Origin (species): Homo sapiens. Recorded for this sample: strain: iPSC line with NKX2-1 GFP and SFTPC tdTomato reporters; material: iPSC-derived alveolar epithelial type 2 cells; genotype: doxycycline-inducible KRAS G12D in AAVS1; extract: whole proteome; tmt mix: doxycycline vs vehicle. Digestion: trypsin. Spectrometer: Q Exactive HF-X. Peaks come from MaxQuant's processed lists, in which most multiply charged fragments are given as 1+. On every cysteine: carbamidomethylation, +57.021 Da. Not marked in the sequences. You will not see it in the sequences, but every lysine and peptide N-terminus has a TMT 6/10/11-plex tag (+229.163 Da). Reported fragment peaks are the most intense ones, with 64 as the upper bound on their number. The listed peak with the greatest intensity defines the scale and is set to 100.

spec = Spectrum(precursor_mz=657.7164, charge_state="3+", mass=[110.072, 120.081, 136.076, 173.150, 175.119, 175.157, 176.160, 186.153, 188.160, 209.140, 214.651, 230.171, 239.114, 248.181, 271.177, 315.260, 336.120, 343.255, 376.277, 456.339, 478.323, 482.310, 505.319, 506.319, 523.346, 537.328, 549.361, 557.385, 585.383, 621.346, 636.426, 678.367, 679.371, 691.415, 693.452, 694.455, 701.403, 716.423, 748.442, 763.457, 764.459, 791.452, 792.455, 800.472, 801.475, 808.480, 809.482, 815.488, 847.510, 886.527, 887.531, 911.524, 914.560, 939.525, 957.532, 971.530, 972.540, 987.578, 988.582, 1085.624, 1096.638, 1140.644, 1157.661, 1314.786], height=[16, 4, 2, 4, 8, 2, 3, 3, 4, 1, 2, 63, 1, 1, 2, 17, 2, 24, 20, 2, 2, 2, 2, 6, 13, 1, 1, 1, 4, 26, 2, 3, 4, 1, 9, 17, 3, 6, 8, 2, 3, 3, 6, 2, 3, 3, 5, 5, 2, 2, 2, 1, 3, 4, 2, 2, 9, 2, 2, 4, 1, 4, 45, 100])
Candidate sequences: {"LLEMVATHVGSVEK": "99%"}
Formula: C82[13C]8H153N19[15N]2O25S
Calculated monoisotopic mass: 1970.1276 Da
Error: -0.1 ppm
Share of listed intensity explained: 36%
Cleavages seen: 12 of 13
Organism: Homo sapiens
Measured neutral mass: 1970.127 Da
Peak assignments: immonium H at 110.072, intact tag at 230.171, a1+ at 315.260, b1+ at 343.255, y1+ at 376.277, b2+ at 456.339, y2+ at 505.319, a3+ at 557.385, b3+ at 585.383, y4+ at 691.415, b4+ at 716.423, y5+ at 748.442, b5+ at 815.488, y6+ at 847.510, b6+ at 886.527, b7+ at 987.578, b7+ 13C at 988.582, y8+ at 1085.624